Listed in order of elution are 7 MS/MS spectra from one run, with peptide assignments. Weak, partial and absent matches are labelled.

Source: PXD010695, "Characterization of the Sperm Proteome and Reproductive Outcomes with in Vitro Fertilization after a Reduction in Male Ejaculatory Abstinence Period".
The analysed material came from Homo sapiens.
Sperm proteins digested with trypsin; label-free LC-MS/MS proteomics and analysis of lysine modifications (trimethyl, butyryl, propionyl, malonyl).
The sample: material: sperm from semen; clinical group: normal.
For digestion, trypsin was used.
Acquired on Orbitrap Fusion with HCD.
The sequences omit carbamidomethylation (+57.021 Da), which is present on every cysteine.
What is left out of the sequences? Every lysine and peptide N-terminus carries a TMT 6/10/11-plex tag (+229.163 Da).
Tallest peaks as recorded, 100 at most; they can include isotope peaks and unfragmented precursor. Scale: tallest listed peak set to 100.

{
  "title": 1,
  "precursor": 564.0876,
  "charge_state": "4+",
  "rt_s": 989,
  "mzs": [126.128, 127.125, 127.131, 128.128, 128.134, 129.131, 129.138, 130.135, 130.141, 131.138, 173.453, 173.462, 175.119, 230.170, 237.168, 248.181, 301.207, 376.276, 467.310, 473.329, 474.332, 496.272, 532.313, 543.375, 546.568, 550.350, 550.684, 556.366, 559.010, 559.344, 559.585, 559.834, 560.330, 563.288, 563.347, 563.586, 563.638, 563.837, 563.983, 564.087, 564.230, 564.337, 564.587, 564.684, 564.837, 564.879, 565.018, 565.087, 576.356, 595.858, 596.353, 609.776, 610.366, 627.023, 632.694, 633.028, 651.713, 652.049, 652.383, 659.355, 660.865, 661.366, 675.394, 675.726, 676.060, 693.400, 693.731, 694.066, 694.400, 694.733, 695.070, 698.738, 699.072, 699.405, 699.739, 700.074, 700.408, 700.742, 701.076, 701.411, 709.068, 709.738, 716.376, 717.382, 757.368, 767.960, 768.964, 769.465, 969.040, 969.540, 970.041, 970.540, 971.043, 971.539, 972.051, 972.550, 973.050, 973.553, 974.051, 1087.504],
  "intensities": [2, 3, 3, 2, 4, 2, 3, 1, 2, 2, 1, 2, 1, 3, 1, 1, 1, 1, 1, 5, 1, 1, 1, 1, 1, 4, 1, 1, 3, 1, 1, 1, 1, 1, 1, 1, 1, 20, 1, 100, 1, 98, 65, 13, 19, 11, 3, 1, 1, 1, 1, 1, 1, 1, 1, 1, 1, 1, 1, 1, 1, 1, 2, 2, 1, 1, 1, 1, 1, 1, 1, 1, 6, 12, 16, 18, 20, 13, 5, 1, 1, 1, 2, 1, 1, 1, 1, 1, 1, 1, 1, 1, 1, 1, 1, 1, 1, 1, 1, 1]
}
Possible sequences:
#1 AFKEEQEKAEK 0.90
Identified fragments: 126.128 [tag reporter], 127.125 [tag reporter], 127.131 [tag reporter], 128.128 [tag reporter], 128.134 [tag reporter], 129.131 [tag reporter], 129.138 [tag reporter], 130.135 [tag reporter], 130.141 [tag reporter], 131.138 [tag reporter], 230.170 [intact tag], 301.207 [b1], 376.276 [y1], 467.310 [y4^2], 532.313 [b5^2], 559.585 [prec-18^4], 559.834 [prec-17^4], 564.087 [prec^4], 564.337 [prec^4 isotope], 564.587 [prec^4 2nd isotope], 564.837 [prec^4 3rd isotope], 576.356 [y3], 595.858 [y6^2], 651.713 [y10^3], 652.049 [y10^3 isotope], 652.383 [y10^3 2nd isotope], 660.865 [b7^2], 661.366 [b7^2 isotope]

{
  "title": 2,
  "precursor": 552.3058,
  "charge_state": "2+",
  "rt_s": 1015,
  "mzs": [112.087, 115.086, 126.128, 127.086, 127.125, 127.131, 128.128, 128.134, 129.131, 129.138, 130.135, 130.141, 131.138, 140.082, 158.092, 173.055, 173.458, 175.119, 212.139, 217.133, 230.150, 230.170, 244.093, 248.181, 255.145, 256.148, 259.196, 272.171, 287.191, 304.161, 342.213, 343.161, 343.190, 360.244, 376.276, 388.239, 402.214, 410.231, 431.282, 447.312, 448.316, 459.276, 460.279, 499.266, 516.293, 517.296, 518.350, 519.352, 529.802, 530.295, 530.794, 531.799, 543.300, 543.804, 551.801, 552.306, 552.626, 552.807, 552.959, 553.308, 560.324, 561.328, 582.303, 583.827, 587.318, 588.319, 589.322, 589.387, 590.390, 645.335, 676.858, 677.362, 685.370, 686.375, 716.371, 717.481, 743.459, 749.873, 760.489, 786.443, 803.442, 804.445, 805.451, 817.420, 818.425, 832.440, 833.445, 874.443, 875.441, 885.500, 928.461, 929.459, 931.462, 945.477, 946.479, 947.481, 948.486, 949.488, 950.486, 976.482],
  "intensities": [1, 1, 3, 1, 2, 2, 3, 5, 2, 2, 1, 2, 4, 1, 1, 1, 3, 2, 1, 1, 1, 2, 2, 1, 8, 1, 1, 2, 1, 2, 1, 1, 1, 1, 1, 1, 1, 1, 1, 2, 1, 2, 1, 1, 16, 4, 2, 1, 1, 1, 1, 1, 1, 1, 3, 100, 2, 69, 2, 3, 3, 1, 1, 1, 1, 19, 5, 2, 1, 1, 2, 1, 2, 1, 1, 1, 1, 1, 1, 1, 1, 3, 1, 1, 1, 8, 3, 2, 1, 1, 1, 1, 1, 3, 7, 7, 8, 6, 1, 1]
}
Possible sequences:
#1 GTAEPFPR 0.99
Identified fragments: 112.087 [Imm-R-17], 126.128 [tag reporter], 127.125 [tag reporter], 127.131 [tag reporter], 128.128 [tag reporter], 128.134 [tag reporter], 129.131 [tag reporter], 129.138 [tag reporter], 130.135 [tag reporter], 130.141 [tag reporter], 131.138 [tag reporter], 158.092 [y1-17], 175.119 [y1], 230.170 [intact tag], 255.145 [y2-17], 256.148 [y2-17 isotope], 259.196 [a1], 272.171 [y2], 287.191 [b1], 360.244 [a2], 388.239 [b2], 402.214 [y3-17], 431.282 [a3], 459.276 [b3], 460.279 [b3 isotope], 499.266 [y4-17], 516.293 [y4], 517.296 [y4 isotope], 543.300 [prec-18^2], 543.804 [prec-18^2 isotope], 552.306 [prec^2], 552.807 [prec^2 isotope], 553.308 [prec^2 2nd isotope], 560.324 [a4], 561.328 [a4 isotope], 588.319 [b4], 589.322 [b4 isotope], 645.335 [y5], 685.370 [b5], 686.375 [b5 isotope], 716.371 [y6], 804.445 [a6], 805.451 [a6 isotope], 817.420 [y7], 818.425 [y7 isotope], 832.440 [b6], 833.445 [b6 isotope]

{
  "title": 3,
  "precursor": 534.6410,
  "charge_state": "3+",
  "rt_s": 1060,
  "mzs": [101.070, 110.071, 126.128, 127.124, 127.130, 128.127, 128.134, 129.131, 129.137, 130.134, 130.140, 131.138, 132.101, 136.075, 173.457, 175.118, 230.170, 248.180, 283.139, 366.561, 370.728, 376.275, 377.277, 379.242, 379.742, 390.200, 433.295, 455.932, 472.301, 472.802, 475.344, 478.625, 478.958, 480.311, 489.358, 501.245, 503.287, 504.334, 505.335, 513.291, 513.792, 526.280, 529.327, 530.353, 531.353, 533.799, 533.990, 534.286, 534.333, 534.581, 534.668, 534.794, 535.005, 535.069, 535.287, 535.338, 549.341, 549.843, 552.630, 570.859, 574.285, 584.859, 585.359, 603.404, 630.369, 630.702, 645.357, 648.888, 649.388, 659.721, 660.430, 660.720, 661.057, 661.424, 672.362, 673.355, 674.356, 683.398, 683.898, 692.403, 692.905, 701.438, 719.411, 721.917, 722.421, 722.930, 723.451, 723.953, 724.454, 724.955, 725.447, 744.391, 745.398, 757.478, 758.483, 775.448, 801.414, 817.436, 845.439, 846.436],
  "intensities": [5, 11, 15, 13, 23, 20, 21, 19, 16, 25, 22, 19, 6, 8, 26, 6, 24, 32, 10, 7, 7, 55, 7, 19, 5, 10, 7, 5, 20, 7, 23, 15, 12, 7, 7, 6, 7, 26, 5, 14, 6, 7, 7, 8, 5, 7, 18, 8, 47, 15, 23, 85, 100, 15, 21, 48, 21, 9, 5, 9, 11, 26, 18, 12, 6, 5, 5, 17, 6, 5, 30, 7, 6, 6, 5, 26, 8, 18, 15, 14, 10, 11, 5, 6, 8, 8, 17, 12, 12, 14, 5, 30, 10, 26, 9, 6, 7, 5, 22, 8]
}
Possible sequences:
#1 CPSVATPGQVK 0.99
Identified fragments: 101.070 [Imm-Q], 126.128 [tag reporter], 127.124 [tag reporter], 127.130 [tag reporter], 128.127 [tag reporter], 128.134 [tag reporter], 129.131 [tag reporter], 129.137 [tag reporter], 130.134 [tag reporter], 130.140 [tag reporter], 131.138 [tag reporter], 230.170 [intact tag], 283.139 [int PGQ], 370.728 [y5-17^2], 376.275 [y1], 377.277 [y1 isotope], 379.242 [y5^2], 379.742 [y5^2 isotope], 390.200 [b1], 475.344 [y2], 574.285 [b3], 603.404 [y3], 645.357 [a4], 660.430 [y4], 673.355 [b4], 674.356 [b4 isotope], 744.391 [b5], 745.398 [b5 isotope], 757.478 [y5], 758.483 [y5 isotope], 845.439 [b6], 846.436 [b6 isotope]

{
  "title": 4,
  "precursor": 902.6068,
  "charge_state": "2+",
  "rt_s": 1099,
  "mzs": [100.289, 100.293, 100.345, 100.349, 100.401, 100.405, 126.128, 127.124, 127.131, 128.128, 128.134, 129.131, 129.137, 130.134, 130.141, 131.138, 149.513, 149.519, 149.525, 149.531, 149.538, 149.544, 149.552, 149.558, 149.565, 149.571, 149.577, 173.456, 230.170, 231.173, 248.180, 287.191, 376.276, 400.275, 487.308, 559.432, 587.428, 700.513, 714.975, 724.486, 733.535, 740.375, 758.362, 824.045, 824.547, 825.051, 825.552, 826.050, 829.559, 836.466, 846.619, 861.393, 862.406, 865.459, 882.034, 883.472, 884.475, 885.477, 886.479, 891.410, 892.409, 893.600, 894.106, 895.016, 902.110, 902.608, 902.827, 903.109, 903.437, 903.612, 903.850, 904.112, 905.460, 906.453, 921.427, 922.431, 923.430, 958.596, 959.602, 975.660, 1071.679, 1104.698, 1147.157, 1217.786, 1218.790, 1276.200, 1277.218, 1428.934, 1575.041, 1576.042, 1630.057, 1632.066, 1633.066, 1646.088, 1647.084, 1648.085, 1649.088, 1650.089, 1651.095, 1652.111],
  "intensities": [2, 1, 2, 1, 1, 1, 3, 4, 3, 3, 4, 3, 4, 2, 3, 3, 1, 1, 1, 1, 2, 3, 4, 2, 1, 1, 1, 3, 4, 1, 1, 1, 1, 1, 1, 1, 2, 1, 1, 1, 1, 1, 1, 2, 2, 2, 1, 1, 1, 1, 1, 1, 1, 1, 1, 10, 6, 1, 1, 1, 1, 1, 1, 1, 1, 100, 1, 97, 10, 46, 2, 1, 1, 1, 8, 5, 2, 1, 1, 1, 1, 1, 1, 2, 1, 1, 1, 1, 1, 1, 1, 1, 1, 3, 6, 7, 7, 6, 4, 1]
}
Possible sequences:
#1 KIEELKK 0.70
#2 KLEEIKK 0.10
#3 KLEELKK 0.10
Identified fragments, assuming the first: 126.128 [tag reporter], 127.124 [tag reporter], 127.131 [tag reporter], 128.128 [tag reporter], 128.134 [tag reporter], 129.131 [tag reporter], 129.137 [tag reporter], 130.134 [tag reporter], 130.141 [tag reporter], 131.138 [tag reporter], 230.170 [intact tag], 231.173 [intact tag isotope], 376.276 [y1], 559.432 [a1], 587.428 [b1], 700.513 [b2], 714.975 [b6^2], 733.535 [y2], 829.559 [b3], 846.619 [y3], 893.600 [prec-18^2], 894.106 [prec-18^2 isotope], 902.608 [prec^2], 903.109 [prec^2 isotope], 903.612 [prec^2 2nd isotope], 904.112 [prec^2 3rd isotope], 958.596 [b4], 959.602 [b4 isotope], 975.660 [y4], 1071.679 [b5], 1104.698 [y5], 1217.786 [y6], 1218.790 [y6 isotope], 1428.934 [b6]

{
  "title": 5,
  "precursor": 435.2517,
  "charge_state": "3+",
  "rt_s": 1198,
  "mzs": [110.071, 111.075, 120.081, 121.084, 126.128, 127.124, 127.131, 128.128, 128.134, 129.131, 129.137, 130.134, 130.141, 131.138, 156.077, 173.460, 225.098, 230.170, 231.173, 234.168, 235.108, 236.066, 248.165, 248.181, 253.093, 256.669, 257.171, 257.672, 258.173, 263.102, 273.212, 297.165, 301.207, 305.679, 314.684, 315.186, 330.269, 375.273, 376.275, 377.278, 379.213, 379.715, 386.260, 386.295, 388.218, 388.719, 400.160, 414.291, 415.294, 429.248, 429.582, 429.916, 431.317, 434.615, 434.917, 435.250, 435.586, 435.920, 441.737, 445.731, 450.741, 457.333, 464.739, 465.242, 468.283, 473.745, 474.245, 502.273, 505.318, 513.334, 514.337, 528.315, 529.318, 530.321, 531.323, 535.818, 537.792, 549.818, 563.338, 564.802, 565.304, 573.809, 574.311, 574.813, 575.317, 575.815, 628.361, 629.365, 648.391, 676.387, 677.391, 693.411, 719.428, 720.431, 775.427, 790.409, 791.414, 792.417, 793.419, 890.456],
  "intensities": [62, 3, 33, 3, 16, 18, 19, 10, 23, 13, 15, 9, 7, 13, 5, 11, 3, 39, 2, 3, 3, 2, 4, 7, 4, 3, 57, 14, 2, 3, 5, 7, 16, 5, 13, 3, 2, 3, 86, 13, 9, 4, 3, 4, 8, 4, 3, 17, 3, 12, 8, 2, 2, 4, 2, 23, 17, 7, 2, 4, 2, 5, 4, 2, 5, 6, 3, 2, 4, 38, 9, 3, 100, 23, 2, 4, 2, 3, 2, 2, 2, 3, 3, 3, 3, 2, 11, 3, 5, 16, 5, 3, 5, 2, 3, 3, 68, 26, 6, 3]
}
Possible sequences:
#1 AIDFDHK 0.99
Identified fragments: 110.071 [Imm-H], 111.075 [Imm-H isotope], 120.081 [Imm-F], 121.084 [Imm-F isotope], 126.128 [tag reporter], 127.124 [tag reporter], 127.131 [tag reporter], 128.128 [tag reporter], 128.134 [tag reporter], 129.131 [tag reporter], 129.137 [tag reporter], 130.134 [tag reporter], 130.141 [tag reporter], 131.138 [tag reporter], 225.098 [int DH-28], 230.170 [intact tag], 231.173 [intact tag isotope], 235.108 [int DF-28], 253.093 [int DH], 257.171 [y2^2], 257.672 [y2^2 isotope], 258.173 [y2^2 2nd isotope], 263.102 [int DF], 273.212 [a1], 301.207 [b1], 305.679 [y3-18^2], 314.684 [y3^2], 315.186 [y3^2 isotope], 376.275 [y1], 377.278 [y1 isotope], 379.213 [y4-18^2], 379.715 [y4-18^2 isotope], 386.295 [a2], 388.218 [y4^2], 388.719 [y4^2 isotope], 400.160 [int FDH], 414.291 [b2], 415.294 [b2 isotope], 429.248 [prec-18^3], 429.582 [prec-18^3 isotope], 429.916 [prec-18^3 2nd isotope], 435.250 [prec^3], 435.586 [prec^3 isotope], 435.920 [prec^3 2nd isotope], 445.731 [y5^2], 464.739 [b6^2], 465.242 [b6^2 isotope], 502.273 [y6^2], 513.334 [y2], 514.337 [y2 isotope], 529.318 [b3], 530.321 [b3 isotope], 531.323 [b3 2nd isotope], 628.361 [y3], 629.365 [y3 isotope], 648.391 [a4], 676.387 [b4], 677.391 [b4 isotope], 775.427 [y4], 791.414 [b5], 792.417 [b5 isotope], 793.419 [b5 2nd isotope], 890.456 [y5]

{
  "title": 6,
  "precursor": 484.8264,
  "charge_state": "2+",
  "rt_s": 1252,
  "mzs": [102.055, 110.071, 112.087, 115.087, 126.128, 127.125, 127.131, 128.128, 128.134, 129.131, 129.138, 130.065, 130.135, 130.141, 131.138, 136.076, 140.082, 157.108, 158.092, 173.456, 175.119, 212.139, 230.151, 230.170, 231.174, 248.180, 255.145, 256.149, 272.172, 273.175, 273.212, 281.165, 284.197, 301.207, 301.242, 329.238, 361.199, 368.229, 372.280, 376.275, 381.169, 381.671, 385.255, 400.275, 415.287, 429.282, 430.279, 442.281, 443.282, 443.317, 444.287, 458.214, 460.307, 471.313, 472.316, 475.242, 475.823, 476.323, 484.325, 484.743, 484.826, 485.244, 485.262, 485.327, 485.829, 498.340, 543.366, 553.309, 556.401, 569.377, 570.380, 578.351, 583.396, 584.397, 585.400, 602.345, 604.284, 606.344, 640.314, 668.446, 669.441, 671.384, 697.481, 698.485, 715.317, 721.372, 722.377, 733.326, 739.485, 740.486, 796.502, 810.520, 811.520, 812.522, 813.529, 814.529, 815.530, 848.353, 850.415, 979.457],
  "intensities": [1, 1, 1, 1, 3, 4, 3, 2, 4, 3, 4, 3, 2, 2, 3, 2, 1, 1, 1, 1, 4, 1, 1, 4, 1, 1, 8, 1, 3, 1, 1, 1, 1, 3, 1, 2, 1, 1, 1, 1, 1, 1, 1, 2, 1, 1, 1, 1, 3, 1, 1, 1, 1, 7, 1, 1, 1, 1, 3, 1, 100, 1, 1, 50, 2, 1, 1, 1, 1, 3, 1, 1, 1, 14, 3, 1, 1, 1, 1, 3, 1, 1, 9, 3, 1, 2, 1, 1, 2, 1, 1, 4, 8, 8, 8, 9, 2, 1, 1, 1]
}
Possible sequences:
#1 AVAIIPR 0.99
Identified fragments: 112.087 [Imm-R-17], 126.128 [tag reporter], 127.125 [tag reporter], 127.131 [tag reporter], 128.128 [tag reporter], 128.134 [tag reporter], 129.131 [tag reporter], 129.138 [tag reporter], 130.135 [tag reporter], 130.141 [tag reporter], 131.138 [tag reporter], 157.108 [y1-18], 158.092 [y1-17], 175.119 [y1], 230.170 [intact tag], 231.174 [intact tag isotope], 255.145 [y2-17], 256.149 [y2-17 isotope], 272.172 [y2], 273.175 [y2 isotope], 273.212 [a1], 284.197 [int VAI], 301.207 [b1], 368.229 [y3-17], 372.280 [a2], 385.255 [y3], 400.275 [b2], 443.317 [a3], 471.313 [b3], 472.316 [b3 isotope], 475.823 [prec-18^2], 476.323 [prec-18^2 isotope], 484.826 [prec^2], 485.327 [prec^2 isotope], 485.829 [prec^2 2nd isotope], 498.340 [y4], 556.401 [a4], 569.377 [y5], 570.380 [y5 isotope], 584.397 [b4], 585.400 [b4 isotope], 668.446 [y6], 697.481 [b5], 698.485 [b5 isotope]

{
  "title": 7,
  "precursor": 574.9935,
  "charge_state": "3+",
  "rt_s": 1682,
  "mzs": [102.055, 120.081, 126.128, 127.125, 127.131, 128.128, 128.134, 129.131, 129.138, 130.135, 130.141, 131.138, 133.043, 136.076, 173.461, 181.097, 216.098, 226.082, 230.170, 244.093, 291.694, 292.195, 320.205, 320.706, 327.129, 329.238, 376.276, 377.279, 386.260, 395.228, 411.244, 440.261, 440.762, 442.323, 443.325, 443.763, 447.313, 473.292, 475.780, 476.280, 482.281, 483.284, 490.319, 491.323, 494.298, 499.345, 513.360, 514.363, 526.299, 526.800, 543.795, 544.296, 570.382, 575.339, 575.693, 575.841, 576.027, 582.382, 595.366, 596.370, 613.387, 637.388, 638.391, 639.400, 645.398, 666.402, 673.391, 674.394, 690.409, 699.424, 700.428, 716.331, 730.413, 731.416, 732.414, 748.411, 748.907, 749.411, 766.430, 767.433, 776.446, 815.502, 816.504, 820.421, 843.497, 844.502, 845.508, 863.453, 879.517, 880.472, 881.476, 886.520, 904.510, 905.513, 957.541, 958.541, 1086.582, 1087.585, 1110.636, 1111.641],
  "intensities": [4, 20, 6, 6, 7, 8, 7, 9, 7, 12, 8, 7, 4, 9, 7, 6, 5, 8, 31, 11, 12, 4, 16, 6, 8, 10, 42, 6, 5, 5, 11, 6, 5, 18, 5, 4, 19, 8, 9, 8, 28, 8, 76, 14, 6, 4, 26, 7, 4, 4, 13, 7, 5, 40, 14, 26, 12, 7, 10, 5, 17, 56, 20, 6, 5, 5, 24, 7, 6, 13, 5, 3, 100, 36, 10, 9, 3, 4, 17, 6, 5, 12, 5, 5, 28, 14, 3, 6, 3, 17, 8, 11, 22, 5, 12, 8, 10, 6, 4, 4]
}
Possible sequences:
#1 VLACGLNEFNK 0.99
Identified fragments: 102.055 [Imm-E], 120.081 [Imm-F], 126.128 [tag reporter], 127.125 [tag reporter], 127.131 [tag reporter], 128.128 [tag reporter], 128.134 [tag reporter], 129.131 [tag reporter], 129.138 [tag reporter], 130.135 [tag reporter], 130.141 [tag reporter], 131.138 [tag reporter], 133.043 [Imm-C(cam)], 216.098 [int NE-28], 226.082 [int NE-18], 230.170 [intact tag], 244.093 [int NE], 329.238 [b1], 376.276 [y1], 377.279 [y1 isotope], 442.323 [b2], 443.325 [b2 isotope], 473.292 [y2-17], 490.319 [y2], 491.323 [y2 isotope], 513.360 [b3], 514.363 [b3 isotope], 637.388 [y3], 638.391 [y3 isotope], 645.398 [a4], 673.391 [b4], 674.394 [b4 isotope], 730.413 [b5], 731.416 [b5 isotope], 732.414 [b5 2nd isotope], 766.430 [y4], 767.433 [y4 isotope], 815.502 [a6], 816.504 [a6 isotope], 843.497 [b6], 844.502 [b6 isotope], 845.508 [b6 2nd isotope], 863.453 [y5-17], 880.472 [y5], 881.476 [y5 isotope], 957.541 [b7], 958.541 [b7 isotope], 1086.582 [b8], 1087.585 [b8 isotope]